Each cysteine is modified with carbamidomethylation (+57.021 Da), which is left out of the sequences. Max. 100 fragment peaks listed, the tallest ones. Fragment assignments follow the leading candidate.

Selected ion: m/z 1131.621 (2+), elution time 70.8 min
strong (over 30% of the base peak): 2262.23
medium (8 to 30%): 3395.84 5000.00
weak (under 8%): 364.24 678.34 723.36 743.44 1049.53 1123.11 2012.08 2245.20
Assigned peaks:
743.44,y7
2012.08,y19
364.24,b3
723.36,b6
1123.11,parent-NH3²⁺
2262.23,parent
ID: LHIMNNPDIGTTLVAVQGLQK
Confidence: tentative, 60%
Neutral mass: 2261.227 Da

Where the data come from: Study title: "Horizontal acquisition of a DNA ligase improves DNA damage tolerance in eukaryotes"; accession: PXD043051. The sample was prepared from Adineta vaga. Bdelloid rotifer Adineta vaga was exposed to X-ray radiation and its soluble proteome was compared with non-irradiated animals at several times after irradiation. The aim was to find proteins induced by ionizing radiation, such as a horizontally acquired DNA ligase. Recorded for this sample: material: whole animal soluble protein extract. Proteins were cut into peptides with trypsin. Data were collected on timsTOF Pro.